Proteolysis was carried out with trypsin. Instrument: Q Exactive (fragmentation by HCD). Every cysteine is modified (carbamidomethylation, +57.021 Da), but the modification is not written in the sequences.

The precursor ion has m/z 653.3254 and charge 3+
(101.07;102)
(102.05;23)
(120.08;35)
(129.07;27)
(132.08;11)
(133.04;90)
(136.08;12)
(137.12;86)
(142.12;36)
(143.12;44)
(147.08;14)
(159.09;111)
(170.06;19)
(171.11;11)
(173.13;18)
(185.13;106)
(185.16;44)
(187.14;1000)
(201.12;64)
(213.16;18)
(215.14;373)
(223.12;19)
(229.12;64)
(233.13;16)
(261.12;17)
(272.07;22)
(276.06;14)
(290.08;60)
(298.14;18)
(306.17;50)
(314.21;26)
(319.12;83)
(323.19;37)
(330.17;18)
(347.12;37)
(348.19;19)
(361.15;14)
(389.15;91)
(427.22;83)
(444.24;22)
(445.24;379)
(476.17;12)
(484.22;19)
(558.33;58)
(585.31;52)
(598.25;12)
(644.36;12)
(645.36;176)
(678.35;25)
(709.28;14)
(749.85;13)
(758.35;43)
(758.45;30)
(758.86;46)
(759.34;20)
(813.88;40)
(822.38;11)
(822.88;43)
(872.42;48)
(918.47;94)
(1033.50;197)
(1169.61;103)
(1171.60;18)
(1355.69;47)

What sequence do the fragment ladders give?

Precursor m/z = 653.3254, charge = 3+, neutral mass = 1956.954 Da.

Stepping through the y ions from the C-terminus, beginning from water plus a proton (19.018):
y1 185.13: +166.11 = R(+10.01)
y2 348.19: +163.06 = Y
y3 445.24: +97.05 = P
y4 558.33: +113.09 = L/I
y5 645.36: +87.03 = S
y7 918.47: +273.11 = possibly C(+57.02) + L/I, or S + W
y8 1033.50: +115.03 = D
y9 1169.61: +136.11 = K(+8.01)
y10 1355.69: +186.08 = W
Going from the last y ion to the whole peptide (MH+): 602.27 = unidentified residues

From a start of one proton (1.007), the b ions read from the N-terminal end:
b2 215.14: +214.13 = possibly L/I + T
b3 314.21: +99.07 = V

Between the cleavages of b 314.21 and y 1355.69, by the precursor mass: 289.07 = possibly C(+57.02) + E

Combined: [214.13]V[289.07]WK(+8)D[273.11]SLPYR(+10). These steps give only the mass of each gap. Any L could be I.

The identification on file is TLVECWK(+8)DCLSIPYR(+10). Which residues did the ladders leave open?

214.13 Da is TL, whose residues add up to 214.132.
289.07 Da is EC(cam), whose residues add up to 289.073.
273.11 Da is C(cam)L, whose residues add up to 273.115.
Calculated mass 1956.956 Da; observed 1956.954 Da.

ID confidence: 99%
Annotation:
185.13  y1
348.19  y2
445.24  y3
223.12  y3²⁺
558.33  y4
645.36  y5
918.47  y7
1033.50  y8
1169.61  y9
585.31  y9²⁺
1355.69  y10
678.35  y10²⁺
758.35  y11²⁺
822.88  y12²⁺
872.42  y13²⁺
215.14  b2
314.21  b3
749.85  y11-NH3²⁺
813.88  y12-H2O²⁺
187.14  a2
173.13  internal-LS-CO
185.16  internal-LV-CO
201.12  internal-LS
213.16  internal-LV
229.12  internal-VE
233.13  internal-PY-CO
261.12  internal-PY
272.07  internal-EC-H2O
276.06  internal-DC
290.08  internal-EC
319.12  internal-CW-CO
323.19  internal-WK(+8)
347.12  internal-CW
361.15  internal-CLS
389.15  internal-VEC
598.25  internal-CWK(+8)D
102.05  Imm-E
133.04  Imm-C(cam)
136.08  Imm-Y
159.09  Imm-W
758.86  y11²⁺ 13C